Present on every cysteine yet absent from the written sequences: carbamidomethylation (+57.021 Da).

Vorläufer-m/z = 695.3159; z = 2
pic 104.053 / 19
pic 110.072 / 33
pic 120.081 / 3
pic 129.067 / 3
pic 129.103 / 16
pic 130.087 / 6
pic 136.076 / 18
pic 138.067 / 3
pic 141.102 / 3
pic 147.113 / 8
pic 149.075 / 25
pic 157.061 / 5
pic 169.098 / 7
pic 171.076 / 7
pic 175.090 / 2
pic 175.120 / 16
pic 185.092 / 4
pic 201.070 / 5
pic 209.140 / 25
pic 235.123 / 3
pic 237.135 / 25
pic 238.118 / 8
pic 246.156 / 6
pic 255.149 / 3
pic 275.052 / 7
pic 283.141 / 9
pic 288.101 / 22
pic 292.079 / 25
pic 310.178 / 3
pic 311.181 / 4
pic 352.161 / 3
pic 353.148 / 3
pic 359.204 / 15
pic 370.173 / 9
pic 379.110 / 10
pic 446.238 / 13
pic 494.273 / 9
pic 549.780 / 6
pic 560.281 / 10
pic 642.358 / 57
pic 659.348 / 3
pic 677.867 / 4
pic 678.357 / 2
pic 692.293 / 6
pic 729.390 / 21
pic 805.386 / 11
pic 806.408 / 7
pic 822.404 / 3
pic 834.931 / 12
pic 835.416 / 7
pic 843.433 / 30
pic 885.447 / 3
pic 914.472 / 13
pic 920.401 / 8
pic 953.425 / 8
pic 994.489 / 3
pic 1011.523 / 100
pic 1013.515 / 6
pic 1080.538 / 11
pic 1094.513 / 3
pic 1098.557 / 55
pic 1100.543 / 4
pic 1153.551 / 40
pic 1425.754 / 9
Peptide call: MCSPANSPVSPSR 0.99
PTMs: only the fixed ones | Formula: C55H92N18O20S2 | Theoretical neutral mass: 1388.6177 Da | Precursor mass error: -0.3 ppm | Backbone bonds with an ion: 9 of 12 | From protein: non-specific serine/threonine protein kinase (Tb05.26K5.430, Q57ZV8) | Organism: Trypanosoma brucei | Observed mass: 1388.617 Da | Order taken from the database: M1-C2, P8-V9, P11-S12
Fragment ions:
pic 104.053 / 19 <immonium M>
pic 110.072 / 33 <?>
pic 120.081 / 3 <?>
pic 129.067 / 3 <?>
pic 129.103 / 16 <?>
pic 130.087 / 6 <?>
pic 136.076 / 18 <?>
pic 138.067 / 3 <?>
pic 141.102 / 3 <internal PA-CO>
pic 147.113 / 8 <?>
pic 149.075 / 25 <?>
pic 157.061 / 5 <?>
pic 169.098 / 7 <internal PA>
pic 171.076 / 7 <?>
pic 175.090 / 2 <?>
pic 175.120 / 16 <y1>
pic 185.092 / 4 <internal SP>
pic 201.070 / 5 <?>
pic 209.140 / 25 <?>
pic 235.123 / 3 <?>
pic 237.135 / 25 <?>
pic 238.118 / 8 <?>
pic 246.156 / 6 <?>
pic 255.149 / 3 <?>
pic 275.052 / 7 <?>
pic 283.141 / 9 <internal PAN>
pic 288.101 / 22 <?>
pic 292.079 / 25 <b2>
pic 310.178 / 3 <?>
pic 311.181 / 4 <?>
pic 352.161 / 3 <?>
pic 353.148 / 3 <?>
pic 359.204 / 15 <y3>
pic 370.173 / 9 <internal SPAN>
pic 379.110 / 10 <b3>
pic 446.238 / 13 <y4>
pic 494.273 / 9 <?>
pic 549.780 / 6 <y11(2+)>
pic 560.281 / 10 <?>
pic 642.358 / 57 <y6>
pic 659.348 / 3 <?>
pic 677.867 / 4 <?>
pic 678.357 / 2 <?>
pic 692.293 / 6 <?>
pic 729.390 / 21 <y7>
pic 805.386 / 11 <?>
pic 806.408 / 7 <?>
pic 822.404 / 3 <?>
pic 834.931 / 12 <?>
pic 835.416 / 7 <?>
pic 843.433 / 30 <y8>
pic 885.447 / 3 <?>
pic 914.472 / 13 <y9>
pic 920.401 / 8 <?>
pic 953.425 / 8 <?>
pic 994.489 / 3 <y10-NH3>
pic 1011.523 / 100 <y10>
pic 1013.515 / 6 <?>
pic 1080.538 / 11 <y11-H2O>
pic 1094.513 / 3 <?>
pic 1098.557 / 55 <y11>
pic 1100.543 / 4 <?>
pic 1153.551 / 40 <?>
pic 1425.754 / 9 <?>

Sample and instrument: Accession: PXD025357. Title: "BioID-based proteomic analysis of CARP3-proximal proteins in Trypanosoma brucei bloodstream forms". The sample was prepared from Trypanosoma brucei. Sample conditions: material: cells; time: bloodstream form. The proteins were cleaved with trypsin. Instrument | Q Exactive. The software merged each recognised isotope cluster into one peak at charge 1.